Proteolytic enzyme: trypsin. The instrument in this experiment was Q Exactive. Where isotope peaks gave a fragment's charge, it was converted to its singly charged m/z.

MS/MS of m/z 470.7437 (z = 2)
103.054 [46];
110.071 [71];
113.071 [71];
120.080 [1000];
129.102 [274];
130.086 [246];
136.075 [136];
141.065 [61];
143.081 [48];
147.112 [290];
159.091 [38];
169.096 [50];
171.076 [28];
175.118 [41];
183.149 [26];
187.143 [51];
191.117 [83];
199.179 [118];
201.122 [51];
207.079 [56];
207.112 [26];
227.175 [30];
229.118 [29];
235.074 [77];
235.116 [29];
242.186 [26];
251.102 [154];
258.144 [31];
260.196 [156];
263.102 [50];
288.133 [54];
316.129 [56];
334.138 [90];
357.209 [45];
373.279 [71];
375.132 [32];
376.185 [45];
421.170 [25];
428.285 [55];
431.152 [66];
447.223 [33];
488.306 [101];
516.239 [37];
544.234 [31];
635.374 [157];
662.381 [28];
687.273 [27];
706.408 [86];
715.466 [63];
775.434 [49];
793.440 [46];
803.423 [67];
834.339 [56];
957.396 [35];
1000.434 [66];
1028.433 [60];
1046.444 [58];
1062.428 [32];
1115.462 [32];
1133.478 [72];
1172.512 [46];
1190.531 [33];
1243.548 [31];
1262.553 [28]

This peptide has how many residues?
A total of 8 residues.

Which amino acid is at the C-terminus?
That is lysine (K).

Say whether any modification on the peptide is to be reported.
Yes (oxidation on M1).

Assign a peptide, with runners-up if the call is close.
  M(+15.99)SAFDILK	high

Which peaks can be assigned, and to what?
147.112 y1; 260.196 y2; 373.279 y3; 488.306 y4; 635.374 y5; 706.408 y6; 793.440 y7; 235.074 b2; 129.102 y1-H2O; 130.086 y1-NH3; 242.186 y2-H2O; 775.434 y7-H2O; 171.076 b2-CH4SO; 207.079 a2; 199.179 int. IL-CO; 201.122 int. DI-CO; 227.175 int. IL; 229.118 int. DI; 263.102 int. FD; 334.138 int. AFD; 376.185 int. FDI; 421.170 int. SAFD; 447.223 int. AFDI; 120.080 imm F